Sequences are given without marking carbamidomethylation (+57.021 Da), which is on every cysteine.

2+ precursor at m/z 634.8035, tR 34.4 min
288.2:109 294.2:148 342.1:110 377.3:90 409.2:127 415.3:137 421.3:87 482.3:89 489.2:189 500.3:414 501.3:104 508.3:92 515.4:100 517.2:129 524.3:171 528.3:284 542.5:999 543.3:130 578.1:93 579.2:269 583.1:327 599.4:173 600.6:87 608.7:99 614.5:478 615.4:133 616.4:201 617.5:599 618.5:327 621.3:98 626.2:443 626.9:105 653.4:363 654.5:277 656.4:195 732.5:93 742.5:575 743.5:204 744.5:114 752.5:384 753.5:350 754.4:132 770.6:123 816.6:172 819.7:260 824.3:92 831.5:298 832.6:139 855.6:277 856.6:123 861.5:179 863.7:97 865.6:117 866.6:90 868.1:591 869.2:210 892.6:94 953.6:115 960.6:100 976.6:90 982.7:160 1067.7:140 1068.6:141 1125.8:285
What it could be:
#1 SNDSLVEFTEK: 99%
Modifications: none | Monoisotopic mass: 1267.5932 Da | Precursor error: -0.6 ppm | Intensity explained: 21% | Bonds covered: 6 of 10 | Protein match: Metallo-beta-lactamase superfamily protein (TS59_0332, A0AAE2EJF7) | Order not fixed by the main ion series: S1-N2, D3-S4, T9-K11
Marked peaks:
288.2 109 n/a
294.2 148 n/a
342.1 110 n/a
377.3 90 y3
409.2 127 n/a
415.3 137 n/a
421.3 87 n/a
482.3 89 n/a
489.2 189 n/a
500.3 414 b5-NH3
501.3 104 b5-NH3 isotope
508.3 92 n/a
515.4 100 n/a
517.2 129 b5
524.3 171 y4
528.3 284 n/a
542.5 999 n/a
543.3 130 n/a
578.1 93 n/a
579.2 269 n/a
583.1 327 n/a
599.4 173 b6-NH3
600.6 87 n/a
608.7 99 n/a
614.5 478 n/a
615.4 133 n/a
616.4 201 b6
617.5 599 n/a
618.5 327 n/a
621.3 98 n/a
626.2 443 prec-H2O++
626.9 105 n/a
653.4 363 y5
654.5 277 n/a
656.4 195 n/a
732.5 93 n/a
742.5 575 n/a
743.5 204 n/a
744.5 114 n/a
752.5 384 y6
753.5 350 n/a
754.4 132 n/a
770.6 123 n/a
816.6 172 n/a
819.7 260 n/a
824.3 92 n/a
831.5 298 n/a
832.6 139 n/a
855.6 277 n/a
856.6 123 n/a
861.5 179 n/a
863.7 97 n/a
865.6 117 y7
866.6 90 n/a
868.1 591 n/a
869.2 210 n/a
892.6 94 b8
953.6 115 n/a
960.6 100 n/a
976.6 90 n/a
982.7 160 n/a
1067.7 140 y9
1068.6 141 n/a
1125.8 285 n/a

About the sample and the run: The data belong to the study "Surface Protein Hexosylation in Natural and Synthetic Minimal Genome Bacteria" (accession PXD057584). Species listed for the study: Mycoplasmoides genitalium G37 and Mycoplasma mycoides subsp. capri str. GM12. Sample details: strain: JCVI-Syn3A; material: membrane-enriched cell fraction; genotype: synthetic minimal genome; medium: SP4 medium with 3 mg/mL maltose; time: stationary phase; extract: trypsin/Lys-C digest, C18 cleanup. Digest: trypsin. Analysis was carried out on LTQ Orbitrap Velos Pro. The fragment scans are low resolution (about ±0.5 m/z).